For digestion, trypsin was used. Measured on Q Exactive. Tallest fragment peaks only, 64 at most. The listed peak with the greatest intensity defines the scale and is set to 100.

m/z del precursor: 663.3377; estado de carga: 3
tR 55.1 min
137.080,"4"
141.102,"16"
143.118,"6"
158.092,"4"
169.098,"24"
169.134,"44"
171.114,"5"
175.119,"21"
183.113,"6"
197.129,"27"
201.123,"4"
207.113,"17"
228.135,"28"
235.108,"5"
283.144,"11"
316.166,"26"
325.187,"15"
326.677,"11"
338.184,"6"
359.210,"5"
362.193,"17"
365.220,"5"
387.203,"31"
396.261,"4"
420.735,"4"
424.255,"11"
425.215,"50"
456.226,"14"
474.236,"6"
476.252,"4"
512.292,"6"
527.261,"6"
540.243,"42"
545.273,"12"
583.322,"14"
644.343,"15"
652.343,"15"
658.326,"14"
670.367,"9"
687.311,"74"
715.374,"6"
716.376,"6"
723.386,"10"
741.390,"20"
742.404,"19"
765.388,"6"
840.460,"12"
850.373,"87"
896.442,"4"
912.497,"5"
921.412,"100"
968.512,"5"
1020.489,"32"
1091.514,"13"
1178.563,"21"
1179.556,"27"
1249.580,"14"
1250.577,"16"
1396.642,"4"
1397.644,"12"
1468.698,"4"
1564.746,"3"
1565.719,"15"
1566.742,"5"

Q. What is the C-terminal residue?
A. Arginine (R)

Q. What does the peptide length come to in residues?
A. Residues: 19.

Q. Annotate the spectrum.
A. 141.102 int(PA-CO) | 143.118 int(AV-CO) | 158.092 y1-NH3 | 169.098 int(PA) | 169.134 int(VP-CO) | 171.114 int(AV) | 175.119 y1 | 197.129 int(VP) | 207.113 int(AY-CO) | 228.135 b3 | 235.108 int(AY) | 316.166 int(PAF) | 325.187 b4 | 338.184 y2 | 365.220 int(PVPA) | 387.203 int(PAFA) | 396.261 a5 | 424.255 b5 | 425.215 y3 | 474.236 int(PAFAS) | 540.243 y4 | 545.273 int(PAFASA) | 583.322 int(PVPAFA) | 687.311 y5 | 850.373 y6 | 921.412 y7 | 968.512 b11 | 1020.489 y8 | 1091.514 y9 | 1249.580 y11 | 1250.577 y11 13C | 1396.642 y12 | 1564.746 y14

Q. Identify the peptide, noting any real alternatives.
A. AGVPVPAFASAVAYFDSYR 99%

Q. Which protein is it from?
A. 6-phosphogluconate dehydrogenase, decarboxylating (CO711_31865, A0ABM6P3Z4, Burkholderia cepacia), residues 417 to 435; number of other genes with the same peptide: 13.

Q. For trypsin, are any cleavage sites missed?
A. Missed sites: 0.

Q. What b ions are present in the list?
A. b3, b4, b5 and b11.

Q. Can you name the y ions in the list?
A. y1, y2, y3, y4, y5, y6, y7, y8, y9, y11, y12 and y14.